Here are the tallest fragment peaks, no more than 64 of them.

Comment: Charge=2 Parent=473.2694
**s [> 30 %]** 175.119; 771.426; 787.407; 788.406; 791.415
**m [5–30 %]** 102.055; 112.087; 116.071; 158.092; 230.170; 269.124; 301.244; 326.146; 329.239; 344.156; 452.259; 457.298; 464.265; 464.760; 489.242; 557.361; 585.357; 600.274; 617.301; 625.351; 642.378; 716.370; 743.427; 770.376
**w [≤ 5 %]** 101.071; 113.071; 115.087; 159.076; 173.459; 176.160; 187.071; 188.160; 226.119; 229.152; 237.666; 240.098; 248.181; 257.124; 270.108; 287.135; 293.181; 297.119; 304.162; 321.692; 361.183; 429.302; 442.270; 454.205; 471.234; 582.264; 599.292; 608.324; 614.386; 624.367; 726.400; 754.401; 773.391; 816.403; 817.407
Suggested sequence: (tmt)-VAGQGER
P(correct): 0.98
Cleavages seen: 5 of 6 | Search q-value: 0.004 | Taxon: Homo sapiens | Residues whose order the peaks leave open: A2-G3
Matched peaks: y1 = 175.119, b6 = 771.426, b3 = 457.298, b5 = 642.378, intact tag = 230.170, b1 = 329.239, y6 = 617.301, b4 = 585.357, a6 = 743.427, y1-NH3 = 158.092, precursor-H2O^2+ = 464.265, a1 = 301.244, precursor-NH3^2+ = 464.760, imm R-NH3 = 112.087, y3-NH3 = 344.156, y4 = 489.242, imm E = 102.055, a4 = 557.361, y6-NH3 = 600.274, b5-NH3 = 625.351, internal GE = 187.071, y3 = 361.183, b6-NH3 = 754.401, y2-NH3 = 287.135, y6-H2O = 599.292, a3 = 429.302, imm Q = 101.071, internal GE-CO = 159.076, internal AGQ = 257.124, b5-H2O = 624.367, a5 = 614.386, y4-H2O = 471.234, y2 = 304.162

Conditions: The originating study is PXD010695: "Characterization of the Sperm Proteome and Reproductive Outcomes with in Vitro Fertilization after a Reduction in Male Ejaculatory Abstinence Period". Material from Homo sapiens was analysed. Recorded for this sample: material: sperm from semen; clinical group: normal. Proteolytic enzyme: trypsin. Fragmentation: HCD; instrument: Orbitrap Fusion.